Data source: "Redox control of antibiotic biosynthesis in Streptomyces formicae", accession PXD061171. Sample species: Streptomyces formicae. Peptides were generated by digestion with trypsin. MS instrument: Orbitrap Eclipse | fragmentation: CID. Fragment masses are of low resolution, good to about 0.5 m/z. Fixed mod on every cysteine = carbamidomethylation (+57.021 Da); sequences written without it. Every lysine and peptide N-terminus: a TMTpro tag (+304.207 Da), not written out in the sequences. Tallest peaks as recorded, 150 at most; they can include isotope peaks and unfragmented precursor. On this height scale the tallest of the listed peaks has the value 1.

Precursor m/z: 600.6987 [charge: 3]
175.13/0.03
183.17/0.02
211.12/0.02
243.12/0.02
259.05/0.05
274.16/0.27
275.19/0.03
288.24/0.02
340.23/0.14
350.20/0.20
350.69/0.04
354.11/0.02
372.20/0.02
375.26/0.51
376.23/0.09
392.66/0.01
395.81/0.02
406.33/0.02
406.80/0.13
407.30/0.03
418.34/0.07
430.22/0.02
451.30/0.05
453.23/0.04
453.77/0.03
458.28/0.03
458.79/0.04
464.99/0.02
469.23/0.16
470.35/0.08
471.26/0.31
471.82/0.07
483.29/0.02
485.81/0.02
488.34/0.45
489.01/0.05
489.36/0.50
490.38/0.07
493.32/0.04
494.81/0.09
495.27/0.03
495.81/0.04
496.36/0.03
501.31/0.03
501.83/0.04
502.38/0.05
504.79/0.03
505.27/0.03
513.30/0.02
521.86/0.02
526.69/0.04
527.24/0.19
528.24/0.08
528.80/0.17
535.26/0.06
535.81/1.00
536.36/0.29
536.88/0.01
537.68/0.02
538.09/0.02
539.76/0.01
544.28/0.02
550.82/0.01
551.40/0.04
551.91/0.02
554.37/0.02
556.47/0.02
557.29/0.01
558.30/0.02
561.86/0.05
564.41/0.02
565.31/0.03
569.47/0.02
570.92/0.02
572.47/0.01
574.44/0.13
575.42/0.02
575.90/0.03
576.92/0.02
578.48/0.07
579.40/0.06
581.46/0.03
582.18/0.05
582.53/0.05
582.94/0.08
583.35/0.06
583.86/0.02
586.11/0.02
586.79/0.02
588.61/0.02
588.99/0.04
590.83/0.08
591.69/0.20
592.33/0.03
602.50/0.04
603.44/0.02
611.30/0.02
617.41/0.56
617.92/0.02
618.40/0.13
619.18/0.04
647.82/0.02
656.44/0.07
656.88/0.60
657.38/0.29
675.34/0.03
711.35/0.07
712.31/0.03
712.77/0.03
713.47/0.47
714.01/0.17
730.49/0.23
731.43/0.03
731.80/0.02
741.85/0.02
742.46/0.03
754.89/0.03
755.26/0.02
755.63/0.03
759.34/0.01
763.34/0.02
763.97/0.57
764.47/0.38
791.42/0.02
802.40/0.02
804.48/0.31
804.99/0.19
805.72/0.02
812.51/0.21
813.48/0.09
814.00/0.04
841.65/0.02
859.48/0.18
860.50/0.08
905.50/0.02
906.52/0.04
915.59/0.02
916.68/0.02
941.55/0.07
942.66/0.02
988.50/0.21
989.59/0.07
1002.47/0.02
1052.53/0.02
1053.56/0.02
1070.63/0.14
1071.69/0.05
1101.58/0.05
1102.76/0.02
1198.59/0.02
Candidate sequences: {"LALPIEELELTVR": "very high, 99%"}
Mods: only the fixed ones
Error: +0.8 ppm
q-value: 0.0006
Source protein: DNA-directed RNA polymerase subunit alpha (rpoA, A0A291QDG2)
Organism: Streptomyces formicae
Precursor neutral mass: 1799.074 Da
Matched peaks: y(1) (175.13), y(2) (274.16), y(3) (375.26), y(3) 13C (376.23), b(5)(2+) (406.80), b(1) (418.34), b(6)(2+) or y(4)-NH3 (471.26), y(4) (488.34), b(2) (489.36), b(2) 13C (490.38), y(8)(2+) (494.81), b(7)(2+) (535.81), y(9)(2+) (551.40), a(3) (574.44), y(5) (617.41), y(11)(2+) (656.44), b(9)(2+) (657.38), b(10)(2+) (713.47), y(6) (730.49), y(6) 13C (731.43), b(11)(2+) (763.97), b(12)-H2O(2+) (804.48), b(5) (812.51), y(7) (859.48), y(7) 13C (860.50), b(6) (941.55), b(6) 13C (942.66), y(8) (988.50), y(8) 13C (989.59), b(7) (1070.63), b(7) 13C (1071.69), y(9) (1101.58), y(9) 13C (1102.76)